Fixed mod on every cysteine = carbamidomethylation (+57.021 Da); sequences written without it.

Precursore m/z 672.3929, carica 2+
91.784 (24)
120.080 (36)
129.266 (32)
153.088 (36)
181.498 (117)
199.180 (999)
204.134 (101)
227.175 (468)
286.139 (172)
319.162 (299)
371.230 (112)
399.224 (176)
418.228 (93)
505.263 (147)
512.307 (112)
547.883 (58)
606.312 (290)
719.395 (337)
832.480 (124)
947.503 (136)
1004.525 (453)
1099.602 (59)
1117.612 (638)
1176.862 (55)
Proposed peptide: LILGDIITSVN(+0.98)GK 0.99
Modifications: deamidation on N11
Elemental formula: C60H106N14O20
Theoretical neutral mass: 1342.7708 Da
Mass error: +0.3 ppm
Intensity explained: 91%
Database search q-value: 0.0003
Protein's organism: Pisum sativum
Observed mass: 1342.771 Da
Peak annotations:
mz,ion
204.134,y2
319.162,y3
418.228,y4
505.263,y5
606.312,y6
719.395,y7
832.480,y8
947.503,y9
1004.525,y10
1117.612,y11
227.175,b2
512.307,b5
1099.602,y11-H2O
199.180,a2
286.139,LGD internal
399.224,ILGD internal

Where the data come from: Sample source (organism): Lathyrus oleraceus. The study asks how lipids move from the chloroplast envelope to the thylakoid membrane, testing for direct membrane contacts. Pea chloroplast membranes were split into inner envelope and thylakoid fractions and then separated on continuous sucrose gradients. Serial gradient fractions were profiled by proteomics to find proteins enriched in an intermediate-density membrane population. For digestion, trypsin was used. The data come from Orbitrap Eclipse.